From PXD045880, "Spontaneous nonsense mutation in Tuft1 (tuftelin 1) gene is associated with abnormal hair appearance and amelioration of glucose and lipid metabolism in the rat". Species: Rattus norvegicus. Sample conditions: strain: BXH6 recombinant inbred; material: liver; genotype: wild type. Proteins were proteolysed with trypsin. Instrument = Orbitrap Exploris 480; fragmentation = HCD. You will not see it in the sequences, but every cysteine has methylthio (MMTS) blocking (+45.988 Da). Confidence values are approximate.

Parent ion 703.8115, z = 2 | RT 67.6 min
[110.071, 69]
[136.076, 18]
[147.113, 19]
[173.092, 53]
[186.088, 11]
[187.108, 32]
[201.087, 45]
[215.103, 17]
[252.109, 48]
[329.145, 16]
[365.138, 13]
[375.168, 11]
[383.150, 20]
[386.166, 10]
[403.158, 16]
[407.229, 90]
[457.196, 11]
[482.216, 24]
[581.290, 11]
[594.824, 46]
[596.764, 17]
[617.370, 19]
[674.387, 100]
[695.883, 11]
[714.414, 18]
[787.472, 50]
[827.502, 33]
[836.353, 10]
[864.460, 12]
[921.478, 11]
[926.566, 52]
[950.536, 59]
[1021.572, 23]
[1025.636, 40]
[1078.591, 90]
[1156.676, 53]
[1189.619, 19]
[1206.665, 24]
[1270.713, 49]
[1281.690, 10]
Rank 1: DVAGDIFHQQCK
ID confidence: 0.90
Mods: only the fixed ones; Calculated mass: 1405.6119 Da; Error: -2.4 ppm; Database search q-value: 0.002; Protein: Glucose-6-phosphate 1-dehydrogenase (G6pdx, P05370); Precursor neutral mass: 1405.608 Da
Matched peaks:
110.071,immonium H
147.113,y(1)
187.108,a(2)
215.103,b(2)
596.764,y(10)^2
836.353,y(6)
Probably co-isolated: HNMVVISPILER [z=2] - b(2) 252.109, b(3) 383.150, b(4) 482.216, b(5) 581.290, y(6) 714.414, y(7) 827.502, y(8) 926.566, y(9) 1025.636, y(10) 1156.676, y(11) 1270.713